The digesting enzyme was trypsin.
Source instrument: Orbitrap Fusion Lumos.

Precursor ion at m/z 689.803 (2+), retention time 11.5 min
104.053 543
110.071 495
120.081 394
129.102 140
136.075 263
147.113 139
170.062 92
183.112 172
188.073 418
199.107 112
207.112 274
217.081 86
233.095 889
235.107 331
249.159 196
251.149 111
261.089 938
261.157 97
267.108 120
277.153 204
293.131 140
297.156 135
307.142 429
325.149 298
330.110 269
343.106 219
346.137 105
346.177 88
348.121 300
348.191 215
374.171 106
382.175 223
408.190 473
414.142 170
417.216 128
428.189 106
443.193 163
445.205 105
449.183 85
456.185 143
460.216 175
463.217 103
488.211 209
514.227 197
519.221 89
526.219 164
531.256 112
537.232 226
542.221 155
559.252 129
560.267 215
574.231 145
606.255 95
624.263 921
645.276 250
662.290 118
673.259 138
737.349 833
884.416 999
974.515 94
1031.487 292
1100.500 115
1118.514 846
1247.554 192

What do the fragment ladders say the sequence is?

The 2+ precursor at m/z 689.803 corresponds to a neutral mass of 1377.591 Da.

We read the y series from the C-terminus, starting from water plus a proton (19.018):
y1 147.113: +128.095 = K
y2 307.142: +160.029 = C(+57.02)
y3 408.190: +101.048 = T
y4 537.232: +129.042 = E
y5 624.263: +87.031 = S
y6 737.349: +113.086 = L/I
y7 884.416: +147.067 = F
y8 1031.487: +147.071 = F
y9 1118.514: +87.027 = S
y10 1247.554: +129.040 = E
Between the last y ion and the whole peptide (MH+): 131.04 = M

b ions in order from the N-terminus, measured from a proton (1.007):
b2 261.089: +260.082 = a gap that fits E + M (order open)
b3 348.121: +87.032 = S

Peptide matched to the spectrum: MESFFLSETC[Carbamidomethyl]K, computed mass 1377.594 Da. The masses do not tell L from I, so that choice is not read from the ladders.

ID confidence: 99%
Peak labels:
| m/z | ion |
|---|---|
| 884.416 | y7 |
| 261.089 | b2 |
| 624.263 | y5 |
| 233.095 | a2 |
| 1118.514 | y9 |
| 737.349 | y6 |
| 104.053 | M immonium |
| 408.190 | y3 |
| 307.142 | y2 |
| 120.081 | F immonium |
| 235.107 | internal SF |
| 348.121 | b3 |
| 1031.487 | y8 |
| 207.112 | internal SF-CO |
| 330.110 | b3-H2O |
| 537.232 | y4 |
| 382.175 | internal SFF |
| 348.191 | internal FLS |
| 1247.554 | y10 |
| 129.102 | y1-H2O |
| 147.113 | y1 |
| 1100.500 | y9-H2O |
| 261.157 | internal FL |
| 606.255 | y5-H2O |
| 519.221 | y4-H2O |
| 217.081 | internal ES |